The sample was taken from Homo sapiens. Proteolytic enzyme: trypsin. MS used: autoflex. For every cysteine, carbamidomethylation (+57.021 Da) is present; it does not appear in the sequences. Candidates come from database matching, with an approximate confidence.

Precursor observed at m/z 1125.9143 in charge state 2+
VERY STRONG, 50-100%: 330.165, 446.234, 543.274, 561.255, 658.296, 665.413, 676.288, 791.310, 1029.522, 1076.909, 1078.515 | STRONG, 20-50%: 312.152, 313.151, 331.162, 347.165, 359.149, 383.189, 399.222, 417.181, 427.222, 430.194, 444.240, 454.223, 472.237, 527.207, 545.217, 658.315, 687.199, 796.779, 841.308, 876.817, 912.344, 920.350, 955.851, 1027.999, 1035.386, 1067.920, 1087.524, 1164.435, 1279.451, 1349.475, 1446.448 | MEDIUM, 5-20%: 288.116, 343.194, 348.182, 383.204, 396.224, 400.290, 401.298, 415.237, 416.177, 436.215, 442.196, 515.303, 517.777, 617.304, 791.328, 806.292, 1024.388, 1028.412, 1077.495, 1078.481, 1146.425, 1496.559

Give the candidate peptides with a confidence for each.
LESAAADFS[+79.9663]DEDEDDDVDGR - secure

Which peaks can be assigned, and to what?
288.116 internal ESA; 312.152 b3-H2O; 330.165 b3; 347.165 y3; 383.189 b4-H2O; 444.240 a5; 446.234 y4; 454.223 b5-H2O; 472.237 b5; 543.274 b6; 561.255 y5; 658.296 b7; 676.288 y6; 791.310 y7; 841.308 y15-H3PO4²⁺; 876.817 y16-H3PO4²⁺; 912.344 y17-H3PO4²⁺; 920.350 y8; 955.851 y18-H3PO4²⁺; 1035.386 y9; 1076.909 p-H3PO4²⁺; 1146.425 y10-H2O; 1164.435 y10; 1279.451 y11; 1446.448 y12

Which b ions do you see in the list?
b3, b5, b6 and b7.

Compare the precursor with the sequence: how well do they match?
m/z (calc) = 1125.9133; error = +0.8 ppm.

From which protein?
Striatin (STRN, O43815), residues 237 to 256.

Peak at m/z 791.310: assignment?
The peak at m/z 791.310 is the ion y7, which here means the last 7 residues (DDDVDGR), charge 1+.